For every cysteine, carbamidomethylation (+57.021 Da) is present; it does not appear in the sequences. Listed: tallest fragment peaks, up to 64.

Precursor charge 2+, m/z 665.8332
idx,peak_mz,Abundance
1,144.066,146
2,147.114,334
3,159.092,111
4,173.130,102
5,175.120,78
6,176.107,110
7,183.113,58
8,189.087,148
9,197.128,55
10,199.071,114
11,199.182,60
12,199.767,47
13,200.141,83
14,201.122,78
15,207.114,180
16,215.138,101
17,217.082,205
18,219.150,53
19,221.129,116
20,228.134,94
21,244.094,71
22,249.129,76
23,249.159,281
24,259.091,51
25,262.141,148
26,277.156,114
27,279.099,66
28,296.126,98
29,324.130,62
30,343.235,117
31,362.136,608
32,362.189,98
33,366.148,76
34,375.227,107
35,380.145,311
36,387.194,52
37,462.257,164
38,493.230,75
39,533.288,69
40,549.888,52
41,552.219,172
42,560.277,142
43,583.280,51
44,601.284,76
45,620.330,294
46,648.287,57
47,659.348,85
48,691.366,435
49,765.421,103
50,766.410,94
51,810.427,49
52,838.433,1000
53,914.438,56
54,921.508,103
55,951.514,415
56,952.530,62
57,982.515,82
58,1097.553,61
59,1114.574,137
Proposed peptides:
  DTYIFASASLDK (very strong)
PTMs: none; Formula: C60H91N13O21; Calculated monoisotopic mass: 1329.6452 Da; Bonds covered: 10 of 11; Order not shown by the fragments: D1-T2
Fragment matches: {"838.43": "y8", "362.14": "b3-H2O", "691.37": "y7", "951.51": "y9", "147.11": "y1", "380.15": "b3", "620.33": "y6", "249.16": "internal YI-CO", "217.08": "b2", "462.26": "y4", "189.09": "a2", "262.14": "y2", "1114.57": "y10", "199.07": "b2-H2O", "277.16": "internal YI", "375.23": "y3", "173.13": "internal SL-CO", "201.12": "internal SL", "493.23": "b4", "533.29": "y5", "1097.55": "y10-NH3", "183.11": "internal SL-H2O"}

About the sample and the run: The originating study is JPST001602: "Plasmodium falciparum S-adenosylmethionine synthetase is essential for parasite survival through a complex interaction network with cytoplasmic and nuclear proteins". Experimental condition: organism: Plasmodium falciparum; strain: NF54; extract: streptavidin pull-down of biotinylated proteins; method: nanoLC-MS/MS Orbitrap Exploris 480 DDA positive mode. The peptides come from proteins digested with trypsin. Ions fragmented via HCD.